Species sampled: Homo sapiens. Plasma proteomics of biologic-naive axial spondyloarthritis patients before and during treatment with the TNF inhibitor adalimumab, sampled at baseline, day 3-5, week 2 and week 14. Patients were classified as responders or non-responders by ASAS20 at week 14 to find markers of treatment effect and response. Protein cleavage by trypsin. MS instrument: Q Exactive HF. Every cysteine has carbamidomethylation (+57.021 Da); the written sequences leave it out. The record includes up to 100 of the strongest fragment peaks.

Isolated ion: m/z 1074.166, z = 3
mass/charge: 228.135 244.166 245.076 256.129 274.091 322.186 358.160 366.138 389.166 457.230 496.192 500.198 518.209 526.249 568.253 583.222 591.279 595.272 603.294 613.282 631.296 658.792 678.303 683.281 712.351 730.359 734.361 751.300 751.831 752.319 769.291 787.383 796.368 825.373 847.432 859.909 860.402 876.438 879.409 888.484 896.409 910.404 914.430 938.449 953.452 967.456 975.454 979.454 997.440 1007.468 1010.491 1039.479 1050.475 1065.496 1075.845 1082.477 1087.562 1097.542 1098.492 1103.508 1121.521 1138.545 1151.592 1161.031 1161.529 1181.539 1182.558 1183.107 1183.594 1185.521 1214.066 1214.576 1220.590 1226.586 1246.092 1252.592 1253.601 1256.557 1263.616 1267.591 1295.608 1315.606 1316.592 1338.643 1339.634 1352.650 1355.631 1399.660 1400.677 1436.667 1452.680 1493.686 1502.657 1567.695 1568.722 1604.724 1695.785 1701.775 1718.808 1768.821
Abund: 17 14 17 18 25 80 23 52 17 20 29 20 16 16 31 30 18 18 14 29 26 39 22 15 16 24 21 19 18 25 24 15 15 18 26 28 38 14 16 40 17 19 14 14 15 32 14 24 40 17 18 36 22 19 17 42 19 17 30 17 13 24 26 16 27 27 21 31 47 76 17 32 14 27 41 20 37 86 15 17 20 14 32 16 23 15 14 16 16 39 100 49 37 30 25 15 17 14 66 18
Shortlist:
* SSVDELVGIDYSLM[+15.9949]KDPVASTSNLDMDFR, probability 90%
Calculated mass: 3219.4952 Da
Backbone bonds with an ion: 20 of 28
Species: Homo sapiens
Observed mass: 3219.476 Da
Assigned peaks:
322.186 y2
568.253 y4
683.281 y5
796.368 y6
910.404 y7
997.440 y8
1098.492 y9
1185.521 y10
1256.557 y11
1355.631 y12
1452.680 y13
1567.695 y14
1695.785 y15
1103.508 y19^2
1161.031 y20^2
1246.092 y22^2
1295.608 y23^2
389.166 b4
518.209 b5
631.296 b6
730.359 b7
787.383 b8
1768.821 b16
1263.616 y23-CH4SO^2
256.129 b3-H2O
500.198 b5-H2O
613.282 b6-H2O
712.351 b7-H2O
603.294 a6
358.160 int DEL
457.230 int VDEL
1161.529 y20^2 iso1